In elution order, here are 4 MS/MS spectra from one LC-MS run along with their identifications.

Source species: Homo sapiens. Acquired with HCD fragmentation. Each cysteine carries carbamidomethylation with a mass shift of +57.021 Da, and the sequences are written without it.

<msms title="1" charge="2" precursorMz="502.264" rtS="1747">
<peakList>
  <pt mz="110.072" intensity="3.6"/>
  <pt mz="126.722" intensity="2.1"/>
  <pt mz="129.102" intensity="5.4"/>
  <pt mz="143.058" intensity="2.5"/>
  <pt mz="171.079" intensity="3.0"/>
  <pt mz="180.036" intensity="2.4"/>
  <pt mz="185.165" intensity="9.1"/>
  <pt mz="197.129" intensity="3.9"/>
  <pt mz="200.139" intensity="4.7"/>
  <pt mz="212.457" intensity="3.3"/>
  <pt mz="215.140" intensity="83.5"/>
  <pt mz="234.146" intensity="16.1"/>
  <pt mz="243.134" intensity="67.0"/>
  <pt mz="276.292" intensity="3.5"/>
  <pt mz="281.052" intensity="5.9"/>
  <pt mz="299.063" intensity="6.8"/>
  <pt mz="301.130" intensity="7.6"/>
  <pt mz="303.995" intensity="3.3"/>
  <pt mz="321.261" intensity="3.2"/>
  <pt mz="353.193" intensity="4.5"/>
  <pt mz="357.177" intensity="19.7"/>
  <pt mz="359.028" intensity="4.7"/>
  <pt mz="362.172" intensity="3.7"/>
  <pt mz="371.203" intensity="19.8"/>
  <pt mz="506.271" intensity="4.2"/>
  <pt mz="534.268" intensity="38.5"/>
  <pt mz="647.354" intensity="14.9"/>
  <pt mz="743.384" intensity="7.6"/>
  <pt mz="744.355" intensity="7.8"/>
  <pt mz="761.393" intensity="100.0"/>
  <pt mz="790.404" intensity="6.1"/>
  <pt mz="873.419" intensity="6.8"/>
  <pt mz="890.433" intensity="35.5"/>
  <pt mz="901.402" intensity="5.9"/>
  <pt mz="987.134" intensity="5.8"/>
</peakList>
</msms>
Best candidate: IENIYHSK [high, 99%]
Mods: none; Cleavages seen: 6 of 7; Observed mass: 1002.513 Da
Annotated peaks: {"234.146": "y2", "371.203": "y3", "534.268": "y4", "647.354": "y5", "761.393": "y6", "890.433": "y7", "243.134": "b2", "357.177": "b3", "129.102": "y1-H2O", "353.193": "y3-H2O", "743.384": "y6-H2O", "873.419": "y7-NH3", "215.140": "a2", "301.130": "int. YH", "110.072": "immonium H"}

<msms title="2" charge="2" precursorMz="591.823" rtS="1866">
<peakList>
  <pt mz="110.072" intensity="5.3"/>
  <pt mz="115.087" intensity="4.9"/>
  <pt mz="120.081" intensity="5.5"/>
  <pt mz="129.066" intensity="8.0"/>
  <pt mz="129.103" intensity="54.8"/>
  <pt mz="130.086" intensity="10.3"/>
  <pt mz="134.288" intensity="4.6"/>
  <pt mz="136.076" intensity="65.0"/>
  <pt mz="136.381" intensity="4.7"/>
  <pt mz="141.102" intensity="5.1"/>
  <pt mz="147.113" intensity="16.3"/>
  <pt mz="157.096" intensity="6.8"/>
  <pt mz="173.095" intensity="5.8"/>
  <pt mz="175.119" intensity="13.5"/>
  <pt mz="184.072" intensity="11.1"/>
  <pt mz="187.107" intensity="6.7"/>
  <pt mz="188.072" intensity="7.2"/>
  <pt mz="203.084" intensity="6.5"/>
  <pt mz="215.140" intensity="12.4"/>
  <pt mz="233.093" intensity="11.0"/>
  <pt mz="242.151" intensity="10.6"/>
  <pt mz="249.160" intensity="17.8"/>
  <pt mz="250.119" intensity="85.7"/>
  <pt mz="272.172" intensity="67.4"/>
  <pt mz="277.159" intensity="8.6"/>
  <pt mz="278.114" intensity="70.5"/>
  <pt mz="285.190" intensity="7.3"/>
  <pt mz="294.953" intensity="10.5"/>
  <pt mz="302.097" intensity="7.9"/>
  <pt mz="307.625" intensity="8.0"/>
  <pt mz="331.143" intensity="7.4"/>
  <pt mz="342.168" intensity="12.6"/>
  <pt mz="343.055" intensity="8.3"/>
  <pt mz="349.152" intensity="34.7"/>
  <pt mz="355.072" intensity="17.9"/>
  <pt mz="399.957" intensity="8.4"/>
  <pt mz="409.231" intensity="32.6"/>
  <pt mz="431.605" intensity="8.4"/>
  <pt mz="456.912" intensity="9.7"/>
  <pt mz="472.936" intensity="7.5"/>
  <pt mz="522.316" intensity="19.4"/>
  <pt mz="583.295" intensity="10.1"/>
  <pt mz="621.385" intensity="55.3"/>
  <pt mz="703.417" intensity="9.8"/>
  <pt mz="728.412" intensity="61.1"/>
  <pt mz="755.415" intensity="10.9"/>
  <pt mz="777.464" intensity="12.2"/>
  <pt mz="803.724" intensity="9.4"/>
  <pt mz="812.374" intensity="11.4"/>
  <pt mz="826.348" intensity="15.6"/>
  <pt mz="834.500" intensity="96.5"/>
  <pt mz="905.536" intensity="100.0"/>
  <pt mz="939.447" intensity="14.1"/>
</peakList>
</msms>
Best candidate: NYAGGVVLHPR [high, 99%]
Mods: none; Cleavages seen: 7 of 10; Observed mass: 1181.631 Da
Annotated peaks: {"175.119": "y1", "272.172": "y2", "409.231": "y3", "522.316": "y4", "621.385": "y5", "834.500": "y8", "905.536": "y9", "278.114": "b2", "349.152": "b3", "331.143": "b3-H2O", "250.119": "a2", "129.066": "int. AG", "129.103": "int. GV-CO", "157.096": "int. GV", "110.072": "immonium H", "136.076": "immonium Y"}

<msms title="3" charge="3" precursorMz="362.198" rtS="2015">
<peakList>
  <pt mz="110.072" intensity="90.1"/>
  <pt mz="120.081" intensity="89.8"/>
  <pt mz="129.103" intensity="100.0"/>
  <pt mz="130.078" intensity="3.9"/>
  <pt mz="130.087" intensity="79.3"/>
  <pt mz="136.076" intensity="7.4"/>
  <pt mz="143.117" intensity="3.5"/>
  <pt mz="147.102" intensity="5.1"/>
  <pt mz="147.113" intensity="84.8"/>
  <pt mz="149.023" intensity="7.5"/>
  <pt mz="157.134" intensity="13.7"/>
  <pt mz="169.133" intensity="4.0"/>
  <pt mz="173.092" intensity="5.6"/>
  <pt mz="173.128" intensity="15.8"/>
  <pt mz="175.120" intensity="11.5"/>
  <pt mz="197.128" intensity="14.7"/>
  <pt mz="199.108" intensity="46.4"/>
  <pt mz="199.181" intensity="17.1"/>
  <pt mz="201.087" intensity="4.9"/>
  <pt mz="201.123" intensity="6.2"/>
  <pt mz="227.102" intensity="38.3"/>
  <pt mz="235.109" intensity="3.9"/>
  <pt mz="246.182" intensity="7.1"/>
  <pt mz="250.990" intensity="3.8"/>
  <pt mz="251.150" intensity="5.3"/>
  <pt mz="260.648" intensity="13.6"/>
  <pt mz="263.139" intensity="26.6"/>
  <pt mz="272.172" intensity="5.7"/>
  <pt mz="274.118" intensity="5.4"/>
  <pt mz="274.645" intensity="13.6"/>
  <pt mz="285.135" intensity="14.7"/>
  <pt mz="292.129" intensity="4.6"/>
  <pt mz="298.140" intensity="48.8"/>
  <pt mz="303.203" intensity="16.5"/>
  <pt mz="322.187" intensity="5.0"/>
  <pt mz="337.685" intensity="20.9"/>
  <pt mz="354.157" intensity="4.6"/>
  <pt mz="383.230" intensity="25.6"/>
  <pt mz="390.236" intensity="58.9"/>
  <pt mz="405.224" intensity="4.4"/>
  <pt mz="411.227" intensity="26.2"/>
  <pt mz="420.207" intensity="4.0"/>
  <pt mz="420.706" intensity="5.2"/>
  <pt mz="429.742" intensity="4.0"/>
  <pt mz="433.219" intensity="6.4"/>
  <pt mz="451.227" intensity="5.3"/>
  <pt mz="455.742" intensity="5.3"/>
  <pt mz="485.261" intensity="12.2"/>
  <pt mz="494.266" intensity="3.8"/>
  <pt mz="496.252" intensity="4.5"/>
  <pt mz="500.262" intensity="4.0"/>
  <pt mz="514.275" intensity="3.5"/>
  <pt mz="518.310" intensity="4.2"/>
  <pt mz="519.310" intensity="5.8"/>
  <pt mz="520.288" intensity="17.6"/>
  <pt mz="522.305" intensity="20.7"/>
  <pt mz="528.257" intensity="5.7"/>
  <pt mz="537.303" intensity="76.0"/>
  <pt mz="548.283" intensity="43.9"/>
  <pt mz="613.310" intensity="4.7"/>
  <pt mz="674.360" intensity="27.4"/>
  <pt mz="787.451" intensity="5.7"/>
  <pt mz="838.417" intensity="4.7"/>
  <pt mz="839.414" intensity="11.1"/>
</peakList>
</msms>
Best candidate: PEAIHFSGVK [high, 99%]
Mods: none; Cleavages seen: 9 of 9; Observed mass: 1083.572 Da
Annotated peaks: {"147.113": "y1", "246.182": "y2", "303.203": "y3", "390.236": "y4", "537.303": "y5", "674.360": "y6", "337.685": "y6(2+)", "787.451": "y7", "429.742": "y8(2+)", "494.266": "y9(2+)", "227.102": "b2", "298.140": "b3", "411.227": "b4", "548.283": "b5", "274.645": "b5(2+)", "839.414": "b8", "420.207": "b8(2+)", "129.103": "y1-H2O", "130.087": "y1-NH3", "485.261": "y9-H2O(2+)", "199.108": "a2", "383.230": "a4", "520.288": "a5", "173.092": "int. EA-CO", "201.087": "int. EA", "235.109": "int. FS", "251.150": "int. IH", "274.118": "int. FSG-H2O", "285.135": "int. HF", "292.129": "int. FSG", "322.187": "int. AIH", "451.227": "int. EAIH", "110.072": "immonium H", "120.081": "immonium F"}

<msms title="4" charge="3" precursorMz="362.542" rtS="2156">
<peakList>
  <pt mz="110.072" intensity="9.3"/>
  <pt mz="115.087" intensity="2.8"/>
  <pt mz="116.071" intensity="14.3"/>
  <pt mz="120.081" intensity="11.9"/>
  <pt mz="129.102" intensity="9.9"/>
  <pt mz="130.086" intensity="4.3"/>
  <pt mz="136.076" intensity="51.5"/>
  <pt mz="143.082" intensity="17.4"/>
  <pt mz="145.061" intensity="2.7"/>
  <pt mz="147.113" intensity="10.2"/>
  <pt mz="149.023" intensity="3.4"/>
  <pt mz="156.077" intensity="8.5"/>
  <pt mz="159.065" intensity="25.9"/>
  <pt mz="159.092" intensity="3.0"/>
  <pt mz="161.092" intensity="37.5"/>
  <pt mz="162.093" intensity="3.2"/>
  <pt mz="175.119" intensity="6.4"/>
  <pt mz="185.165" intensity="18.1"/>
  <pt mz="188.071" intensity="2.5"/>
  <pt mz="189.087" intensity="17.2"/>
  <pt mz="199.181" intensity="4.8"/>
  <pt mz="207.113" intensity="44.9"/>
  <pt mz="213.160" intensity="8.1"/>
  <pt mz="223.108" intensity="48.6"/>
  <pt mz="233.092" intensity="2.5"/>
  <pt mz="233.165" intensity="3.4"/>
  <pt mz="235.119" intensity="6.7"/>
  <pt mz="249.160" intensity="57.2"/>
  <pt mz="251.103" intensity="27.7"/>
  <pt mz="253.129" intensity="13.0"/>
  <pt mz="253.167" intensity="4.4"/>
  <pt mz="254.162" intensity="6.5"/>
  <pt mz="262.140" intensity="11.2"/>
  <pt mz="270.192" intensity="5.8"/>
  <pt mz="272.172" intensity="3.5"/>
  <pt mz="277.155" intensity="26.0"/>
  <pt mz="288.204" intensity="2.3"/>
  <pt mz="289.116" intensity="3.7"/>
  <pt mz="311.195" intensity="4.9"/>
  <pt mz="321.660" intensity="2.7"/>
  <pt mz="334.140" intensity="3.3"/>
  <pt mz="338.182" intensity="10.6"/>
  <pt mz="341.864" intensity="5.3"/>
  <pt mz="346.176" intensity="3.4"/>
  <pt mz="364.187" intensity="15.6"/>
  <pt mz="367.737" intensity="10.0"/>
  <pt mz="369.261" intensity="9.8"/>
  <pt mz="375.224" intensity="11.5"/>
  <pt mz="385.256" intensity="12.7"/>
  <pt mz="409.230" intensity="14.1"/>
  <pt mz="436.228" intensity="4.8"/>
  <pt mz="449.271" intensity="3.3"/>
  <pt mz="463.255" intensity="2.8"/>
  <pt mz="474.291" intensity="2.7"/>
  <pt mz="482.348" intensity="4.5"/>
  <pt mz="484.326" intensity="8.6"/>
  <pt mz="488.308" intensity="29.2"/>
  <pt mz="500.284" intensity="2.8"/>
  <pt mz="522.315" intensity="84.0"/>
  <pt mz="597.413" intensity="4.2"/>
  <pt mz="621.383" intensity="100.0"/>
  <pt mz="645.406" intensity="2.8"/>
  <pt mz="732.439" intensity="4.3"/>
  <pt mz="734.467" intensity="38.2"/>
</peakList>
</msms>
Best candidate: TSYLVLRPH [high, 99%]
Mods: none; Cleavages seen: 7 of 8; Observed mass: 1084.604 Da
Annotated peaks: {"156.077": "y1", "253.129": "y2", "409.230": "y3", "522.315": "y4", "621.383": "y5", "311.195": "y5(2+)", "734.467": "y6", "367.737": "y6(2+)", "449.271": "y7(2+)", "189.087": "b2", "235.119": "y2-H2O", "334.140": "b3-H2O", "161.092": "a2", "185.165": "int. LV-CO", "213.160": "int. LV", "223.108": "int. SY-CO", "233.092": "int. SY-H2O", "249.160": "int. YL-CO", "251.103": "int. SY", "254.162": "int. RP", "270.192": "int. LR", "277.155": "int. YL", "346.176": "int. SYL-H2O", "364.187": "int. SYL", "369.261": "int. VLR", "463.255": "int. SYLV", "482.348": "int. LVLR", "110.072": "immonium H", "136.076": "immonium Y", "162.093": "a2+i"}